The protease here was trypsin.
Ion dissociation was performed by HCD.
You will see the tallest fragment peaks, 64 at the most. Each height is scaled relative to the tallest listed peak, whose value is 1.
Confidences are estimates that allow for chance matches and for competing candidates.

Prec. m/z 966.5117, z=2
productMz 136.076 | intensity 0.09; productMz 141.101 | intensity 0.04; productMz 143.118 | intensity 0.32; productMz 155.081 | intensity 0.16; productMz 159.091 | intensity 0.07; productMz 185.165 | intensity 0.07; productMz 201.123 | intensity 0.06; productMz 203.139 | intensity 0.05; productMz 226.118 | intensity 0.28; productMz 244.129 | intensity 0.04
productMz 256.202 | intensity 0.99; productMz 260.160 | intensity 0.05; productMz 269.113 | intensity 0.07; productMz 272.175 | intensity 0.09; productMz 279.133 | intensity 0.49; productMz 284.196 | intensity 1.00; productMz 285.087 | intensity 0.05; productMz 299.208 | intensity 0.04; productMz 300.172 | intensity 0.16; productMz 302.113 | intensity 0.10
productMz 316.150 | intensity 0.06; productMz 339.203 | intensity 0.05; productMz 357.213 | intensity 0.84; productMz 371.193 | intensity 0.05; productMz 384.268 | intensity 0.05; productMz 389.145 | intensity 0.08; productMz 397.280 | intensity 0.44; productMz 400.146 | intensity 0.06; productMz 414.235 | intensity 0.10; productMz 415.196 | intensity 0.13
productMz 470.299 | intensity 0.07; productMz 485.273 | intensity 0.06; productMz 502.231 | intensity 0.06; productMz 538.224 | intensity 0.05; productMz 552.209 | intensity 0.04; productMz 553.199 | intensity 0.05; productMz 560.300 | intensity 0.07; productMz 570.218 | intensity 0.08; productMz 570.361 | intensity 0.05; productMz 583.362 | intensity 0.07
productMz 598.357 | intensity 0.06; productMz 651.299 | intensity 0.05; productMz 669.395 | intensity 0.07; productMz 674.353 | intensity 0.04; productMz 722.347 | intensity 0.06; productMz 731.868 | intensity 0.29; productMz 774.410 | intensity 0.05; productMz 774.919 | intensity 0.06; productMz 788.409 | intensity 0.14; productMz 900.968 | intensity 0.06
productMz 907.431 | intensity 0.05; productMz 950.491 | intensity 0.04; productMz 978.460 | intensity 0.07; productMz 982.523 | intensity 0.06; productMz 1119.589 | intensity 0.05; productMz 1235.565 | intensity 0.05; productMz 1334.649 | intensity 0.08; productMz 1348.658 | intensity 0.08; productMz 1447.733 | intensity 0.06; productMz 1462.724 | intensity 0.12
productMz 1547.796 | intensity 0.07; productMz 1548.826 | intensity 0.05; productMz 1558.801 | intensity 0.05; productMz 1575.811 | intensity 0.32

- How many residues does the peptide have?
  Peptide length = 20 residues.

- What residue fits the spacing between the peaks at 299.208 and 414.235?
  For a gap of 115.027, the match is aspartate (D), with residue mass 115.027.

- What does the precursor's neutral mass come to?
  (m/z − 1.00728) × 2 = 1931.009 Da.

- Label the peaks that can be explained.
  203.139,y(2)
226.118,internal-PGA
260.160,y(3)
299.208,b(3)
339.203,y(4)-H2O
357.213,y(4)
371.193,internal-ADAL
414.235,b(4)
470.299,y(5)
485.273,b(5)
560.300,b(12)^2
570.361,a(6)
598.357,b(6)
669.395,b(7)
674.353,b(14)^2
731.868,b(15)^2
788.409,b(16)^2
900.968,b(19)^2
950.491,y(9)
982.523,b(11)
1119.589,b(12)
1334.649,y(14)
1447.733,y(15)
1462.724,b(15)
1558.801,b(16)-NH3
1575.811,b(16)

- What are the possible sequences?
  KVADALANAAGHLDDLPGAL
Reliability: secure

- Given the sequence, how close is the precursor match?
  The calculated value is m/z 966.5129, and the resulting error is -1.2 ppm.

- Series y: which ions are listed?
  y2, y3, y4, y5, y9, y14 and y15.